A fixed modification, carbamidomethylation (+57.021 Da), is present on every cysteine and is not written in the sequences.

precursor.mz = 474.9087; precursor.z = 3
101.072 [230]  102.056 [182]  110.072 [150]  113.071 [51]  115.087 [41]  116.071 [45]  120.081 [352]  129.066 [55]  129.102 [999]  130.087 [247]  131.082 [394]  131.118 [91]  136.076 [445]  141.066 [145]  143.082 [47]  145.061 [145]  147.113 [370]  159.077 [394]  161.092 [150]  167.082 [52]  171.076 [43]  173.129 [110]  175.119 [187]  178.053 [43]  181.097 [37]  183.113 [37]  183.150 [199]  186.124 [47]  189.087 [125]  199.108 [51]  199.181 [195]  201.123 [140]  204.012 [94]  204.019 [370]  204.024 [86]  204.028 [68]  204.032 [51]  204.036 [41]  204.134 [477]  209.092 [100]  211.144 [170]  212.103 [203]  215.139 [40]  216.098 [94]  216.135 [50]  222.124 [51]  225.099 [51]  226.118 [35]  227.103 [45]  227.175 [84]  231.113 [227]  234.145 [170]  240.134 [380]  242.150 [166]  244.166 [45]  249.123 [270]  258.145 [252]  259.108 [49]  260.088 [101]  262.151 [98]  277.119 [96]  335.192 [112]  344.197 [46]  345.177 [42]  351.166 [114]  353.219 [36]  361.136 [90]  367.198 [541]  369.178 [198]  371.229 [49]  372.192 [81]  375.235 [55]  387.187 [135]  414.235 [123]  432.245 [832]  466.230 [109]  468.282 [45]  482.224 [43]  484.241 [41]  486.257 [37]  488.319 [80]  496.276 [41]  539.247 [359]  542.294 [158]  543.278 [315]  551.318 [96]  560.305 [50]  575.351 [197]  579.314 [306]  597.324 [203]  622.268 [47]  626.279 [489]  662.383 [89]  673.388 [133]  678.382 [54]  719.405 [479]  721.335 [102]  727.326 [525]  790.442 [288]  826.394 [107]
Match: EKEPIVTSGDYGK
Confidence: confident, 99%
Elemental formula: C62H99N15O23 | Precursor mass error: +0.3 ppm | Matched intensity: 41% | Cleavages seen: 11 of 12 | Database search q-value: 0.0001 | Neutral mass: 1421.704 Da | Order not fixed by the main ion series: E1-K2
Peak assignments: 102.06 (a1) | 129.10 (y1-H2O) | 130.09 (y1-NH3) | 136.08 (imm(Y)) | 147.11 (y1) | 186.12 (y2-H2O) | 204.13 (y2) | 240.13 (b2-H2O) | 258.15 (b2) | 260.09 (int(SGD)) | 345.18 (int(VTSG)) | 361.14 (int(TSGD)) | 367.20 (y3) | 369.18 (b3-H2O) | 387.19 (b3) | 466.23 (b4-H2O) | 468.28 (int(KEPI)) | 482.22 (y4) | 484.24 (b4) | 539.25 (y5) | 579.31 (b5-H2O) | 597.32 (b5) | 626.28 (y6) | 678.38 (b6-H2O) | 727.33 (y7) | 826.39 (y8)
Probably mixed in: ASAGSSLISR/2 at m/z 474.76, with 159.08 (b2) | 175.12 (y1) | 262.15 (y2) | 375.24 (y3) | 488.32 (y4) | 575.35 (y5) | 662.38 (y6) | 719.41 (y7) | 790.44 (y8)

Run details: Peptides were produced with trypsin as the protease. Measurements were performed with Q Exactive as the instrument.